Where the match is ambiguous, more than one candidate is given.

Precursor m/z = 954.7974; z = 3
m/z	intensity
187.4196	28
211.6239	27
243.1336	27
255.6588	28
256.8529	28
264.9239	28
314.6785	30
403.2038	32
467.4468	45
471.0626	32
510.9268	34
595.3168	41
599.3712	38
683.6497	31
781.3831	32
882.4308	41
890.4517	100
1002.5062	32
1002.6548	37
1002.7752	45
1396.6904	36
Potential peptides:
  LGGEVVFHGPPSAM(+15.99)AGAEGSLTADYLSGR - 60%
  another sequence or form - 40%
Precursor neutral mass: 2861.370 Da
Peak assignments: 882.4308 is y8 | 595.3168 is y5 | 1396.6904 is y14 | 781.3831 is y7

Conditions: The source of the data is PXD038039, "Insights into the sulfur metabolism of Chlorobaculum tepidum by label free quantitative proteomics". Taxon: Chlorobaculum tepidum TLS. Recorded for this sample: material: whole cell lysate; time: 40 hours post incubation. For digestion, trypsin was used. Acquired with HCD fragmentation.